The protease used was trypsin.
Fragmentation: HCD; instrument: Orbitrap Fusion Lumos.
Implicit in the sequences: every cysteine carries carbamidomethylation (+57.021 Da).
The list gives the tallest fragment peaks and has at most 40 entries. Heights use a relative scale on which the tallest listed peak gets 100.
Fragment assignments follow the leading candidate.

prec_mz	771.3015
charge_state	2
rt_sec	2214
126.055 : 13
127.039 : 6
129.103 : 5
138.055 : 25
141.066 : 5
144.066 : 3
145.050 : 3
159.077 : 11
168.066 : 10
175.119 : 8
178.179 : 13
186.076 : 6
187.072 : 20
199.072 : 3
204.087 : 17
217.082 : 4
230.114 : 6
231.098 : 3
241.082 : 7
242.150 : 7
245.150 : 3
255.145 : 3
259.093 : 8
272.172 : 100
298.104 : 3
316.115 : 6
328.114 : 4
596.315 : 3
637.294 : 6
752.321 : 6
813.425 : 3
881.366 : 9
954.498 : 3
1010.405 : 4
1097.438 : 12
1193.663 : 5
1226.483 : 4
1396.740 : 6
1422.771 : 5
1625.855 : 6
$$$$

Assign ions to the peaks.
y1	175.119
y2	272.172
y5	637.294
y6	752.321
y7	881.366
y8	1010.405
y9	1097.438
y10	1226.483
b2	187.072
b3	316.115
y2-NH3	255.145
b3-H2O	298.104
a2	159.077
int ES-H2O	199.072
int ES	217.082
int EE-CO	231.098
int EE-H2O	241.082
int EE	259.093

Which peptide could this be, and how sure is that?
GEEESEEDSYDPR (0.99)

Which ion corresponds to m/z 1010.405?
That peak, m/z 1010.405, is y8: the last 8 residues (EEDSYDPR), charge 1+.

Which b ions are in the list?
b2 and b3.

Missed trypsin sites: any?
Zero missed sites.